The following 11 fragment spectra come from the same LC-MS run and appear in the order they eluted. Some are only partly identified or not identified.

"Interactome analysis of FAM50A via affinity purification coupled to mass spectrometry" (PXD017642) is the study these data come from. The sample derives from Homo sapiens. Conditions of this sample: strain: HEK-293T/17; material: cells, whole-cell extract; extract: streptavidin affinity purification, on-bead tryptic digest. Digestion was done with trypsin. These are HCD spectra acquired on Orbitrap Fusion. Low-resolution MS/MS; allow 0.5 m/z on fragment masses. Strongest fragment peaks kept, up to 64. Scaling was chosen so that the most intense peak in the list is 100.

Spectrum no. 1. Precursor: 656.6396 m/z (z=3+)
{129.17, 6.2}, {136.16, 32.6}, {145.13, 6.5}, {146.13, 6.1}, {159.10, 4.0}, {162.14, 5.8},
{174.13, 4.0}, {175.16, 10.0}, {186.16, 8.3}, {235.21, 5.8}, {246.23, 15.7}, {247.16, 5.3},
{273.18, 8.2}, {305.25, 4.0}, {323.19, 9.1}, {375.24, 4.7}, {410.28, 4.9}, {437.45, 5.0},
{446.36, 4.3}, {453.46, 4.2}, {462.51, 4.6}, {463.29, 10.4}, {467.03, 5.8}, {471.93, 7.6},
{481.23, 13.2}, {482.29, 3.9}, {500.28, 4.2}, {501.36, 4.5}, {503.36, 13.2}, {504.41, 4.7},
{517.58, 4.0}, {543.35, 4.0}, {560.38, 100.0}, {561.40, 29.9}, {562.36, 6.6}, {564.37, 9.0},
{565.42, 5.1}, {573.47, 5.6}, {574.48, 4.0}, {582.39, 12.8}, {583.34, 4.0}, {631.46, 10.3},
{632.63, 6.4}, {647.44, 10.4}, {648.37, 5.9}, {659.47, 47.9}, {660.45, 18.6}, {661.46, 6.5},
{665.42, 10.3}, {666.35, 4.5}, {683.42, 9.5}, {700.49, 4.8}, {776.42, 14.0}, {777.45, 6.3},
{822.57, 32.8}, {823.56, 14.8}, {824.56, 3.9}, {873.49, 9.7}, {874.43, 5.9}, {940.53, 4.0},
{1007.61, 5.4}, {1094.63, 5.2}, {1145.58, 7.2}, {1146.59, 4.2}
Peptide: EKRYEDEGIGSSYMFR picked at isotope +1
Match confidence: moderate
Annotated peaks: 136.16 is Y immonium, 175.16 is y1, 305.25 is y2-NH3, 481.23 is y8++, 560.38 is b4-NH3 or b9++, 631.46 is y11++, 1007.61 is b8

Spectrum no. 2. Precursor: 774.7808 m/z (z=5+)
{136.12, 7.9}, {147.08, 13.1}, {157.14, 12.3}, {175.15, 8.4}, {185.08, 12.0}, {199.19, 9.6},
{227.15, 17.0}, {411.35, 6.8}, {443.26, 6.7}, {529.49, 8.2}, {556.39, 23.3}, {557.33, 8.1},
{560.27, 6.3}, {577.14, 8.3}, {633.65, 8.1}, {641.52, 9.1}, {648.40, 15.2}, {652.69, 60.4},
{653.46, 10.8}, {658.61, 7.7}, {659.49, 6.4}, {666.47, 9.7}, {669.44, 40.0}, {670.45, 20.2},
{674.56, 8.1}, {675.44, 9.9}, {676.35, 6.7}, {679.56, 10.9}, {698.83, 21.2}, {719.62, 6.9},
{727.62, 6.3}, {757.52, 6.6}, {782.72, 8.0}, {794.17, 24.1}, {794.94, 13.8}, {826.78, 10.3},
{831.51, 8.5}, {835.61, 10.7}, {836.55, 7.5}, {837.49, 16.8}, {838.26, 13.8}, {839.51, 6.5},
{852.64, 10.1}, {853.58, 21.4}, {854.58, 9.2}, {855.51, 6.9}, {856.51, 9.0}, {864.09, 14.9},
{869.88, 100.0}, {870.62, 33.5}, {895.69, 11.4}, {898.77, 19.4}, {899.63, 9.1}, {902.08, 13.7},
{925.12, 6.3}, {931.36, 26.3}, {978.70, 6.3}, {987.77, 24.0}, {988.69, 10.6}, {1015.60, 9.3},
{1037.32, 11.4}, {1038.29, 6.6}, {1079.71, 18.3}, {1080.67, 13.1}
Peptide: SFAHLLPSPEPSPEGSYVGQHSQGLGGHYADSYLKR picked at isotope +1
Match confidence: very low
Lower-ranked matches: SFAHLLPSPEPSPEGSYVGQHSQ[Deamidated]GLGGHYADSYLKR (very low); SFAHLLPSPEPSPEGSYVGQ[Deamidated]HSQGLGGHYADSYLKR (very low)
Annotated peaks, assuming the first: 136.12 is Y immonium, 157.14 is y1-H2O, 175.15 is y1, 443.26 is b4, 556.39 is b5, 557.33 is b5 isotope, 577.14 is y9++, 648.40 is y5-H2O, 666.47 is y5, 669.44 is b6, 670.45 is b6 isotope, 826.78 is y15++, 835.61 is b8-H2O or y7-NH3, 837.49 is y23+++, 852.64 is y7, 853.58 is b8, 854.58 is b8 isotope, 869.88 is y24+++, 898.77 is y25+++ or b17++, 978.70 is y18-H2O++, 987.77 is y18++, 1015.60 is y8, 1037.32 is y19++, 1079.71 is b10, 1080.67 is b10 isotope

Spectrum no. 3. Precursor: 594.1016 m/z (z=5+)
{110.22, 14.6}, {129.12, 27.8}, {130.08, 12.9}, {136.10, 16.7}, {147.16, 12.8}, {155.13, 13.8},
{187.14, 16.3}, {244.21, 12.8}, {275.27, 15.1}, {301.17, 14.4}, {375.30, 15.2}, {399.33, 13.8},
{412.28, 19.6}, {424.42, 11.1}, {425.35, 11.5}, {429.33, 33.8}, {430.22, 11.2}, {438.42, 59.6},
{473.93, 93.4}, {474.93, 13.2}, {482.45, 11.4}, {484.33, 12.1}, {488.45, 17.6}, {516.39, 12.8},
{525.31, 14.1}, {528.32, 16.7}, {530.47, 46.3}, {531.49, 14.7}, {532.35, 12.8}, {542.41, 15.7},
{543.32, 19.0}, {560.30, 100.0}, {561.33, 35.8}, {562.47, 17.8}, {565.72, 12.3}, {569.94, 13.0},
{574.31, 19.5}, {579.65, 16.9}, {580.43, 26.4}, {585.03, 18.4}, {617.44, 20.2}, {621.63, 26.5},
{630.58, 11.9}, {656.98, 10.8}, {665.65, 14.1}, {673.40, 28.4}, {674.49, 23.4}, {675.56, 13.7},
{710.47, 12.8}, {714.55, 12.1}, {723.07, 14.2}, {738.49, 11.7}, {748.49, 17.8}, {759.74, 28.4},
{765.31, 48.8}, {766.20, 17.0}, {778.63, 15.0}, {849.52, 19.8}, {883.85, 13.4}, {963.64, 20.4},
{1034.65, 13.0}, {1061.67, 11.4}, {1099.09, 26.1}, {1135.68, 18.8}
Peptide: KDGQMLPGEDEPLHALVTANTMENVKK picked at isotope +1
Match confidence: high
Annotated peaks: 110.22 is H immonium, 147.16 is y1, 244.21 is b2, 275.27 is y2, 301.17 is b3, 412.28 is b4-NH3, 425.35 is y7++, 429.33 is b4, 430.22 is b4 isotope, 473.93 is y13+++, 482.45 is y8++, 488.45 is y4, 543.32 is b5-NH3, 560.30 is b5, 561.33 is b5 isotope, 617.44 is y5, 673.40 is b6, 748.49 is y6, 765.31 is y21+++, 778.63 is y14++, 849.52 is y7, 963.64 is y8, 1034.65 is y9, 1135.68 is y10

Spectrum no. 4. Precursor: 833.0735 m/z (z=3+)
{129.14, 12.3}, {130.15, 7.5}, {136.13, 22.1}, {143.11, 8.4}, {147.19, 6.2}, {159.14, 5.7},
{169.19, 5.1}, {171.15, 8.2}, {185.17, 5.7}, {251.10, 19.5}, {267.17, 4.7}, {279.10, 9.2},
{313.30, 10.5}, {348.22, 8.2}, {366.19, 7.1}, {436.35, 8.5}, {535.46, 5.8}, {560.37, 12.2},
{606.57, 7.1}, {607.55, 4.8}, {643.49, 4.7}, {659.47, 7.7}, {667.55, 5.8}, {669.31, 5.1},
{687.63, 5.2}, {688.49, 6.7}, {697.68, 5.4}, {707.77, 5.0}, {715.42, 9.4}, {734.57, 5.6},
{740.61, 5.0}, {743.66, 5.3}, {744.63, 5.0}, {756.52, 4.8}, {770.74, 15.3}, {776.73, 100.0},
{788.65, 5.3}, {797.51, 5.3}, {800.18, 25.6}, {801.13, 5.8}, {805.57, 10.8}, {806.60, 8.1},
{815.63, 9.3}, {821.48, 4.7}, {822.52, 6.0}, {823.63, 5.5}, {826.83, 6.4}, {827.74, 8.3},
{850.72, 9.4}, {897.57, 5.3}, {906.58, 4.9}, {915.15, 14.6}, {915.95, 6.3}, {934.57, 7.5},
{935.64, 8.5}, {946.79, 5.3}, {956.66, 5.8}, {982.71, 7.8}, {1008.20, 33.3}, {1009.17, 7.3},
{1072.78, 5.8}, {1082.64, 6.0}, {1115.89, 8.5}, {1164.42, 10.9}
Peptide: VAPSKWEAVDESELEAQAVTTSK with a sodium ion in place of a proton (+21.982 Da) (unlocalised)
Match confidence: high
Annotated peaks: 129.14 is y1-H2O, 143.11 is a2, 147.19 is y1, 159.14 is W immonium, 171.15 is b2, 436.35 is y4, 535.46 is y5, 606.57 is y6, 643.49 is y12++, 669.31 is b6, 715.42 is y19+++, 734.57 is y7, 776.73 is y21+++, 800.18 is y22+++, 805.57 is y8, 850.72 is y16++, 915.15 is y17++, 934.57 is y9, 946.79 is b17++, 1008.20 is y18++, 1115.89 is y20++, 1164.42 is y21++

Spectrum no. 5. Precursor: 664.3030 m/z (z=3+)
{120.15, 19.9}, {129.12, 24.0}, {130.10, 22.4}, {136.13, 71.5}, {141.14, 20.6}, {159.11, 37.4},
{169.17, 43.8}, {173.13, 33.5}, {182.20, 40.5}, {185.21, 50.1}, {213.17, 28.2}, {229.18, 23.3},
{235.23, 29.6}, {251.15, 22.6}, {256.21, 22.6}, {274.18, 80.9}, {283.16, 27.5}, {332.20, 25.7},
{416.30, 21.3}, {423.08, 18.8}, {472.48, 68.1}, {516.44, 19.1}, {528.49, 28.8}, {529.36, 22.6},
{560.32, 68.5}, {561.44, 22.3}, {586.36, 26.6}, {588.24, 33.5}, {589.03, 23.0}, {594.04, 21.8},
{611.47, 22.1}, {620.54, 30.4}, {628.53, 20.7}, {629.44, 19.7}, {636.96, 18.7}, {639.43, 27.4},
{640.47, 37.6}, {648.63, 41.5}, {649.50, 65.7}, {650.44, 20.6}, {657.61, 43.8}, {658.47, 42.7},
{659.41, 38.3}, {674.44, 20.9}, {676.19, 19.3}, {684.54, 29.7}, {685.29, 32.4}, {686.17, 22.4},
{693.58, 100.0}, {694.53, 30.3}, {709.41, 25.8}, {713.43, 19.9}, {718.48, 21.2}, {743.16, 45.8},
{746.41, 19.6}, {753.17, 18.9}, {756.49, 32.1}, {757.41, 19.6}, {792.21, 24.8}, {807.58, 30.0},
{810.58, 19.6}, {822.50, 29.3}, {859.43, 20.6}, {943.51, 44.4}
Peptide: HPHDIIDDINSGAVECPAS picked at isotope +1
Match confidence: low
Lower-ranked matches: HPHDIIDDIN[+0.9840]SGAVECPAS (very low)
Annotated peaks, assuming the first: 235.23 is b2, 256.21 is y3-H2O, 274.18 is y3, 472.48 is b8++, 657.61 is b12++, 676.19 is y7, 684.54 is b13-H2O++, 693.58 is b13++, 713.43 is b6, 743.16 is b14++, 807.58 is b15++, 943.51 is b8

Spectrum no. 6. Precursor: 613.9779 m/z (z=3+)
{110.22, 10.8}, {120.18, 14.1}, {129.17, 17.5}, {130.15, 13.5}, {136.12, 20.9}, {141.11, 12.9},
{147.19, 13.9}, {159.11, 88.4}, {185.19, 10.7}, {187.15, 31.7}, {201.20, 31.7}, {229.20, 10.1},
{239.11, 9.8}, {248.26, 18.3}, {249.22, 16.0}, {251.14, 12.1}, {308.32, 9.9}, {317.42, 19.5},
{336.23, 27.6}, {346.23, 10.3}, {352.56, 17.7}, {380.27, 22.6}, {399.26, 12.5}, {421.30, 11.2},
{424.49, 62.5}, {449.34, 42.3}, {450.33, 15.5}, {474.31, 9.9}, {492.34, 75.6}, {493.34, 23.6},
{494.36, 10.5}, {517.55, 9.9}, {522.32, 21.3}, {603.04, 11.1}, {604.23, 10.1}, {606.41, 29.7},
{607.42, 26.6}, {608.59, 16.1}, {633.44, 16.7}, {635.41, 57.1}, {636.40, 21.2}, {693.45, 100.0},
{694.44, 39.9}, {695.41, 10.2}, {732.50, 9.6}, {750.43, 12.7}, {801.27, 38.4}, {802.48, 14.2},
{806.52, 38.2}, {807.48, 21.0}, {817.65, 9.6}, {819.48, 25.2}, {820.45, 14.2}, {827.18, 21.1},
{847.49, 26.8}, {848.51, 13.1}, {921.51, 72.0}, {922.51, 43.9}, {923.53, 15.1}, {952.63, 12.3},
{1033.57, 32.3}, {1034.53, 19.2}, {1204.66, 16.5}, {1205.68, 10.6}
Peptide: DAPTHLPSVDLSNPFTK picked at isotope +1
Match confidence: low
Lower-ranked matches: DAPTHLPSVDLSN[Deamidated]PFTK (very low)
Annotated peaks, assuming the first: 110.22 is H immonium, 120.18 is F immonium, 129.17 is y1-H2O, 147.19 is y1, 159.11 is a2, 187.15 is b2, 248.26 is y2, 474.31 is y4-H2O, 492.34 is y4, 493.34 is y4 isotope, 517.55 is b10++, 522.32 is b5, 603.04 is y11++, 606.41 is y5, 635.41 is b6, 636.40 is b6 isotope, 693.45 is y6, 694.44 is y6 isotope, 732.50 is b7, 806.52 is y7, 807.48 is y7 isotope, 819.48 is b8, 820.45 is b8 isotope, 827.18 is y15++, 921.51 is y8, 922.51 is y8 isotope, 1033.57 is b10, 1034.53 is b10 isotope, 1204.66 is y11, 1205.68 is y11 isotope

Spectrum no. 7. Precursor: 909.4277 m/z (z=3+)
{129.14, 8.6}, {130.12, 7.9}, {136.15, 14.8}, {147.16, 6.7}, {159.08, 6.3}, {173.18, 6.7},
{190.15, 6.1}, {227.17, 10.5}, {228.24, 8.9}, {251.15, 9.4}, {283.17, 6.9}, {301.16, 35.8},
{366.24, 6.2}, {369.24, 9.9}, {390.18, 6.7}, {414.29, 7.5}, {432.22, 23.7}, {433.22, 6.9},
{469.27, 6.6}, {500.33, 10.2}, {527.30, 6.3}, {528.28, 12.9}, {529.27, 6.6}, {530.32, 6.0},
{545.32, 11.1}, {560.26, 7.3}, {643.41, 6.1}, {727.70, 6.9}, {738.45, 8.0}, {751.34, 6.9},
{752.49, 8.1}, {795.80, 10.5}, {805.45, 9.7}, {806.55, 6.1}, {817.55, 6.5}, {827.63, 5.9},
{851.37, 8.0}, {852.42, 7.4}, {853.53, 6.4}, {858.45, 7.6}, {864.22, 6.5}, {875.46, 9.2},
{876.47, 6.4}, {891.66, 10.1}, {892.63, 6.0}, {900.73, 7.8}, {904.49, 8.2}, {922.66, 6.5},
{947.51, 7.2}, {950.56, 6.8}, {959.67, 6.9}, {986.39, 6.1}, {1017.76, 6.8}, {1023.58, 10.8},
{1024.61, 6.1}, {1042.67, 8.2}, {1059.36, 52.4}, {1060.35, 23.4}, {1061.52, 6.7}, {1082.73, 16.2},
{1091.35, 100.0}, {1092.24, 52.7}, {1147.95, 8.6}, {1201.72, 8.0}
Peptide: DGQMLPGEDEPLHALVTANTM[Oxidation]ENVK picked at isotope +1
Match confidence: very low
Lower-ranked matches: DGQMLPGEDEPLHALVTANTM[Oxidation]EN[Deamidated]VK (very low); DGQMLPGEDEPLHALVTAN[Deamidated]TM[Oxidation]ENVK (very low)
Annotated peaks, assuming the first: 129.14 is y1-H2O, 147.16 is y1, 173.18 is b2, 283.17 is b3-H2O, 301.16 is b3, 369.24 is y6++, 414.29 is b4-H2O, 432.22 is b4, 433.22 is b4 isotope, 527.30 is b5-H2O, 528.28 is b5-NH3, 545.32 is b5, 827.63 is y15++, 851.37 is y7, 904.49 is y8-H2O, 922.66 is y8, 1023.58 is y9, 1024.61 is y9 isotope, 1042.67 is y19++, 1091.35 is y20++, 1147.95 is y21++

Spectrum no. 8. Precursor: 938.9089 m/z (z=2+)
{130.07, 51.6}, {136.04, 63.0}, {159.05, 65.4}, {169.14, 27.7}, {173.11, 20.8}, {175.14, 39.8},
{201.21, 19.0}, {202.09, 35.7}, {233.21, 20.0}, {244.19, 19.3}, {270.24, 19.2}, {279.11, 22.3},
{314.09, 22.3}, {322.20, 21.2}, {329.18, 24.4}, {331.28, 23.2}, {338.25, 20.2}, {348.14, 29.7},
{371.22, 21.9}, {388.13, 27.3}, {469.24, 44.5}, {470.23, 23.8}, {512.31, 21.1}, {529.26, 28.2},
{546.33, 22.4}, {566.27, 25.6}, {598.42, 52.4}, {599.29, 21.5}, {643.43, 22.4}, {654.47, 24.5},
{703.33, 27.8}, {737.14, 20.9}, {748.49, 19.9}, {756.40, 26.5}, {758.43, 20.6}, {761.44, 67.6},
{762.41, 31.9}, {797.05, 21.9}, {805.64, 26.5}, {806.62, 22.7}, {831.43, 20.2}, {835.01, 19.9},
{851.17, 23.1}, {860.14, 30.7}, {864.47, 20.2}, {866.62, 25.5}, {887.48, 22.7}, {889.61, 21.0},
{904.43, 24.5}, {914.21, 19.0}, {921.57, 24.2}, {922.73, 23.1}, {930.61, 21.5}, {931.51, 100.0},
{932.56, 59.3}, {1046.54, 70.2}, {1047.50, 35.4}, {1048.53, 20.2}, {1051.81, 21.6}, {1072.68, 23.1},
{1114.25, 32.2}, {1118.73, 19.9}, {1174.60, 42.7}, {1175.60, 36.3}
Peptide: NSEGWEQN[Deamidated]GLYEFFR
Match confidence: high
Annotated peaks: 136.04 is Y immonium, 159.05 is W immonium, 175.14 is y1, 202.09 is b2, 314.09 is b3-NH3, 322.20 is y2, 331.28 is b3, 371.22 is b4-NH3, 388.13 is b4, 469.24 is y3, 546.33 is a5, 598.42 is y4, 599.29 is y4 isotope, 703.33 is b6, 761.44 is y5, 762.41 is y5 isotope, 831.43 is b7, 931.51 is y7, 932.56 is y7 isotope, 1046.54 is y8, 1047.50 is y8 isotope, 1174.60 is y9, 1175.60 is y9 isotope

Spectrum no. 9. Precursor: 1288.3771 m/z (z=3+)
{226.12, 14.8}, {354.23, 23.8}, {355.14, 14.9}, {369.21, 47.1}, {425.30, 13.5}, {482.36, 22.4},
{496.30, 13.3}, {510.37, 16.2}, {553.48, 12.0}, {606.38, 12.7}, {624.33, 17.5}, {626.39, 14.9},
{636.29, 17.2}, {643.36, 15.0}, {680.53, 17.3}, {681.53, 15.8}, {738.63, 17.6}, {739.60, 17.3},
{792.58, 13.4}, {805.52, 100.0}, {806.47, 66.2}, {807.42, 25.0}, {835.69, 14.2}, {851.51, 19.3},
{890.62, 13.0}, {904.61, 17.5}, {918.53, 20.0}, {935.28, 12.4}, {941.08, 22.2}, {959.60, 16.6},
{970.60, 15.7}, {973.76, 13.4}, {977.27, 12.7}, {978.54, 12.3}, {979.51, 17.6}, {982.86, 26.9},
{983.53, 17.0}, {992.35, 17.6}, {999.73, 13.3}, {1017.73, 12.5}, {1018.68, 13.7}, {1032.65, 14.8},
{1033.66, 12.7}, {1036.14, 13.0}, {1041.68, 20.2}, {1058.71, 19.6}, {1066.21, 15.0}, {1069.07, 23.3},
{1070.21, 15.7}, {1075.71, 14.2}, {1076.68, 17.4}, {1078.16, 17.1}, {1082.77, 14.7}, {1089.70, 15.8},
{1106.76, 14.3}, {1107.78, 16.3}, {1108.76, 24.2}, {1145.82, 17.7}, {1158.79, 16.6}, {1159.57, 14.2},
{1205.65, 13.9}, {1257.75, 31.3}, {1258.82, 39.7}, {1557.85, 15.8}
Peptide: KPGILGDSPLGALQPGAQ[Deamidated]PANPLLGELPAGGGLPPELPPR
Match confidence: very low
Lower-ranked matches: KPGILGDSPLGALQPGAQPAN[Deamidated]PLLGELPAGGGLPPELPPR (very low); KPGILGDSPLGALQPGAQPANPLLGELPAGGGLPPELPPR picked at isotope +1 (very low)
Annotated peaks, assuming the first: 226.12 is b2, 369.21 is y3, 482.36 is y4, 805.52 is y7, 806.47 is y7 isotope, 835.69 is y17++, 851.51 is b18++, 918.53 is y8, 978.54 is b10, 983.53 is b21-H2O++, 1018.68 is b11-NH3, 1032.65 is y10, 1089.70 is y11, 1106.76 is b12, 1257.75 is y13, 1258.82 is y26++

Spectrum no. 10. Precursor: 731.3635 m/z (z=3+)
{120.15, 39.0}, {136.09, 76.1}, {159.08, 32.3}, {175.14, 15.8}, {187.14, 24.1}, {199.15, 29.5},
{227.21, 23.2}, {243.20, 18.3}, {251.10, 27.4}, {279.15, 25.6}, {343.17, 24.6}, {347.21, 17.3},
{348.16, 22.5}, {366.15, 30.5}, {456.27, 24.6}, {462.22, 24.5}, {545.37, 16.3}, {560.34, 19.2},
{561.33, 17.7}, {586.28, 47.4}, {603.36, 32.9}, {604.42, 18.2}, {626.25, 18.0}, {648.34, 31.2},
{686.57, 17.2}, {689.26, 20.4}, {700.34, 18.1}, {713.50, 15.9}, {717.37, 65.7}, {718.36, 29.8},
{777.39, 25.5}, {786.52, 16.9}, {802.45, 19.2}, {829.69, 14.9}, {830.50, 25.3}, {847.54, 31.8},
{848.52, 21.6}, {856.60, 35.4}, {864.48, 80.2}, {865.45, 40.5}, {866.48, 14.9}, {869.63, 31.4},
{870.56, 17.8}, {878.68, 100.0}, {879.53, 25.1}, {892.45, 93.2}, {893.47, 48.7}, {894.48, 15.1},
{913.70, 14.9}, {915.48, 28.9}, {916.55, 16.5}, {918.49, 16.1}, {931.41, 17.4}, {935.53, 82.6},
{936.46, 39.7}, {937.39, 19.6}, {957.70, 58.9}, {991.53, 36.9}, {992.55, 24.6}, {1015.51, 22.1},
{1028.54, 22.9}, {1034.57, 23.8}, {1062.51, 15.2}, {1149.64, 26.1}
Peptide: LLLEAMDELEVAFNNTNVR picked at isotope +1
Match confidence: low
Lower-ranked matches: LLLEAMDELEVAFN[Deamidated]NTNVR (very low); DASSIAVGEVISAVDESVDATR picked at isotope +1 (very low)
Annotated peaks, assuming the first: 120.15 is F immonium, 175.14 is y1, 199.15 is a2, 227.21 is b2, 586.28 is y5-NH3, 603.36 is y5, 700.34 is y6-NH3, 717.37 is y6, 718.36 is y6 isotope, 786.52 is b7, 864.48 is y7, 865.45 is y7 isotope, 915.48 is b8, 916.55 is b8 isotope, 918.49 is y8-NH3, 935.53 is y8, 936.46 is y8 isotope, 1028.54 is b9, 1034.57 is y9

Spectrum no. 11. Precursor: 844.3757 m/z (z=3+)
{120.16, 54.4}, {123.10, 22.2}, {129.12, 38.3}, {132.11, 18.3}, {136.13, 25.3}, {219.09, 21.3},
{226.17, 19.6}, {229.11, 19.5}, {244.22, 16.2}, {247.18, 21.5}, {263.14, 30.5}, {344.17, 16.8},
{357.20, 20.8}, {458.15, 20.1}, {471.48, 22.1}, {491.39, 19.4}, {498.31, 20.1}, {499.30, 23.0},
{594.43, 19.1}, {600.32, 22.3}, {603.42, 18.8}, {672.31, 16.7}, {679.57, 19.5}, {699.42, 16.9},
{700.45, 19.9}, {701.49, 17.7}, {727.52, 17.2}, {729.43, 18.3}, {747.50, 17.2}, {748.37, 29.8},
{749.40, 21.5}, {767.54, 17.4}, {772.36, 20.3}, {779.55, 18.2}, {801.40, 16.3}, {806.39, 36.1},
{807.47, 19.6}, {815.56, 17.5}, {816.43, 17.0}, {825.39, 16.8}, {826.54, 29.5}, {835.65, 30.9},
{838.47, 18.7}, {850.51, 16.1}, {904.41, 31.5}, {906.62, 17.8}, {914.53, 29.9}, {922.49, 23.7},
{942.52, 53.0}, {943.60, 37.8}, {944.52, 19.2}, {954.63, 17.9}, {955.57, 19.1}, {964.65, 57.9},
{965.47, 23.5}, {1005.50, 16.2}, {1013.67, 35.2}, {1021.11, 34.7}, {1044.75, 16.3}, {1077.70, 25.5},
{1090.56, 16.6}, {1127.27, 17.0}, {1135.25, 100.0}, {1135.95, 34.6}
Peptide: DKPSGDTAAVFEEGGDVDDLLDMI with a sodium ion in place of a proton (+21.982 Da) (unlocalised)
Match confidence: high
Annotated peaks: 120.16 is F immonium, 132.11 is y1, 226.17 is b2-H2O, 244.22 is b2, 263.14 is y2, 491.39 is y4, 600.32 is b6, 772.36 is b8, 825.39 is b9-H2O, 914.53 is a10, 942.52 is b10, 943.60 is b10 isotope, 955.57 is y8, 964.65 is b19++, 1021.11 is b20++, 1077.70 is b21++, 1135.25 is b22++